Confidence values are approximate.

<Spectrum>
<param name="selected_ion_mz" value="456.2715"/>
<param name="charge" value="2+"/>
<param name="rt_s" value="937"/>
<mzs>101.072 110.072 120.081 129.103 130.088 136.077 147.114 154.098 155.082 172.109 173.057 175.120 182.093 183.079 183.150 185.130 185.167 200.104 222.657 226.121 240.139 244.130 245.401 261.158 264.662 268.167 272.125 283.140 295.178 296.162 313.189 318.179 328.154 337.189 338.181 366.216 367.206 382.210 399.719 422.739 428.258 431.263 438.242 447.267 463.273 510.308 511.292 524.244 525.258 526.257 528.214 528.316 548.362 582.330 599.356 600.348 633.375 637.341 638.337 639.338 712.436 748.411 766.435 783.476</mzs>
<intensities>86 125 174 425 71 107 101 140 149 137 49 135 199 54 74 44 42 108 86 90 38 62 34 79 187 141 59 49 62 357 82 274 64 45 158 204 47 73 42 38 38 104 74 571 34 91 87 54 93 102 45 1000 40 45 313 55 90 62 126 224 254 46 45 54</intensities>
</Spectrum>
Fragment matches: 147.114 [y1 +K], 261.158 [y2 +N], 318.179 [y3 +G], 431.263 [y4 +I], 528.316 [y5 +P], 264.662 [y5^2+], 599.356 [y6 +A], 712.436 [y7 +L], 783.476 [y8 +A], 200.104 [b2 +QA], 313.189 [b3 +L], 129.103 [y1-H2O], 130.088 [y1-NH3], 244.130 [y2-NH3], 511.292 [y5-NH3], 582.330 [y6-NH3], 182.093 [b2-H2O], 183.079 [b2-NH3], 295.178 [b3-H2O], 296.162 [b3-NH3], 366.216 [b4-H2O], 463.273 [b5-H2O], 633.375 [b7-H2O], 101.072 [a1], 172.109 [a2], 447.267 [p-H2O^2+], 185.130 [AL internal], 268.167 [PIG internal], 382.210 [PIGN internal]
Proposed peptide: QALAPIGNK - almost certain, 99%
Chemical formula: C40H70N12O12
Calculated monoisotopic mass: 910.5236 Da
Cleavages seen: 8 of 8
Source protein: Formiminotransferase-cyclodeaminase protein (DEACI_2511, A0A8S0WZR2)
Protein positions: 137-145
Organism: Acididesulfobacillus acetoxydans
Observed mass: 910.528 Da

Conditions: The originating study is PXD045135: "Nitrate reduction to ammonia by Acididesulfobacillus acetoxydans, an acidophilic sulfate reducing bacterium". The origin of the sample is Acididesulfobacillus acetoxydans. Experimental condition: strain: DSM 29876; material: cells; medium: anoxic basal medium with glycerol and yeast extract; time: mid-exponential phase; treatment: nitrate as electron acceptor (20 mM nitrate). Digestion protease: trypsin. Instrument and fragmentation method: Orbitrap Exploris 480, HCD.